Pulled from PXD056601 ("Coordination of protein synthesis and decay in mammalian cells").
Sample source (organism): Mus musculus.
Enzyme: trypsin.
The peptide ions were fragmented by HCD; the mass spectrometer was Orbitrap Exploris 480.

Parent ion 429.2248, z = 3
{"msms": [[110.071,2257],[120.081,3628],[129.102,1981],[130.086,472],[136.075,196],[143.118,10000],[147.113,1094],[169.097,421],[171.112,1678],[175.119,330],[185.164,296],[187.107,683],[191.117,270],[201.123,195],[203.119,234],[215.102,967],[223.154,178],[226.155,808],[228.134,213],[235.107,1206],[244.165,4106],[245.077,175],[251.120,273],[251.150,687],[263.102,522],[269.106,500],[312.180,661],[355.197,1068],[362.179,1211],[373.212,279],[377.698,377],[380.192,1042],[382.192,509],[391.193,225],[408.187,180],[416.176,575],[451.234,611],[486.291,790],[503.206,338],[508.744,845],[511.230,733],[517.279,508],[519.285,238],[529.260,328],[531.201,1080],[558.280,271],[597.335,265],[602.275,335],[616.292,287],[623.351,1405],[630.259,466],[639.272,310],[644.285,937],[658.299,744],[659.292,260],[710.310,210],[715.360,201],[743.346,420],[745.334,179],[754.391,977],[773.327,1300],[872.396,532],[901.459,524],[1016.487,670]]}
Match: GLVDFMHLEPK
Estimated confidence: very high, 99%
Modified residues: none
Molecular formula: C59H92N14O16S
Calculated mass: 1284.6536 Da
Precursor error: -0.8 ppm
Bond coverage: 9 of 10
From protein: Protein RRP5 homolog (Pdcd11, Q6NS46)
Residues: 306-316
Neutral mass: 1284.653 Da
Order not shown by the fragments: G1-L2
Ion assignments:
mz,ion
143.118,a2
244.165,y2
120.081,imm. F
110.071,imm. H
129.102,y1-H2O
171.112,b2
623.351,y5
362.179,internal HLE-H2O
235.107,internal DF-CO
147.113,y1
531.201,internal DFMH
355.197,y3-H2O
380.192,internal HLE
754.391,y6
215.102,internal VD
508.744,y8^2
226.155,y2-H2O
486.291,y4
511.230,internal MHLE
251.150,internal HL
187.107,y3^2
1016.487,y8
312.180,y5^2
451.234,y7^2
416.176,internal FMH
901.459,y7
263.102,internal DF
382.192,internal MHL
269.106,internal MH
130.086,y1-NH3
377.698,y6^2
529.260,internal FMHL
373.212,y3
558.280,y9^2
223.154,internal HL-CO